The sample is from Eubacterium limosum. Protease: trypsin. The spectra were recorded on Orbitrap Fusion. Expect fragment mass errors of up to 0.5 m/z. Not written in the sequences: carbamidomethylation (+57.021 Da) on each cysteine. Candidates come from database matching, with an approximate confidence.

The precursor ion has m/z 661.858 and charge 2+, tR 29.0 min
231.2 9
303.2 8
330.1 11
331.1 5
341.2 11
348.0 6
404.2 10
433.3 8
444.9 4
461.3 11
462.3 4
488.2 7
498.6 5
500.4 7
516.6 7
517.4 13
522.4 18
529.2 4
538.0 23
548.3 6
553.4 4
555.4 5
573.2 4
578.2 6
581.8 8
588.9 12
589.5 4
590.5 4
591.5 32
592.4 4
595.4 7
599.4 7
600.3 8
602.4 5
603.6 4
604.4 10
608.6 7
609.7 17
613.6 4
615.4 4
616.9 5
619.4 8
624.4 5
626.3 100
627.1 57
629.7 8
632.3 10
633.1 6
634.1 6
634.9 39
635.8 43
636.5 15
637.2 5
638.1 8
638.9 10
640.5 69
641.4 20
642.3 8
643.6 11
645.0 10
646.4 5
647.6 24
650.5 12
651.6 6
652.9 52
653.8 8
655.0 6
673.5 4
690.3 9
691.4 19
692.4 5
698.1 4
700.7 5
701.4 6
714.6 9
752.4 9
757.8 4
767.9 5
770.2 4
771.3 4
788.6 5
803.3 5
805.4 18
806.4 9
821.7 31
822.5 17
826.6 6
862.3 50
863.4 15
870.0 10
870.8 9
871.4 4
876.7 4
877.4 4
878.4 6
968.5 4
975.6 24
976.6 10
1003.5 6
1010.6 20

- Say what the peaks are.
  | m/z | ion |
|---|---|
| 231.2 | b2-H2O |
| 303.2 | y3 |
| 330.1 | b3-H2O |
| 404.2 | y4 |
| 433.3 | a4 |
| 461.3 | b4 |
| 462.3 | b4 isotope |
| 517.4 | y5 |
| 538.0 | y11++ |
| 604.4 | y6 |
| 615.4 | b6-NH3 |
| 632.3 | b6 |
| 652.9 | parent-H2O++ |
| 691.4 | y7 |
| 692.4 | y7 isotope |
| 701.4 | b7-H2O |
| 805.4 | y8 |
| 862.3 | y9 |
| 863.4 | y9 isotope |
| 975.6 | y10 |
| 976.6 | y10 isotope |
| 1003.5 | b10-NH3 |

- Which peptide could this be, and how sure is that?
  {"FTVLGNSSLTGAR": 0.99}

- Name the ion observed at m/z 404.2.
  You are looking at y4 at m/z 404.2, which corresponds to the last 4 residues (TGAR), charge 1+.

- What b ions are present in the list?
  b4 and b6.

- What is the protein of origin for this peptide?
  Ferredoxin (B2M23_16880, A0AAC9QXP8), residues 451 to 463 (shared; other genes: 3).

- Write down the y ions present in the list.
  y3, y4, y5, y6, y7, y8, y9, y10 and y11.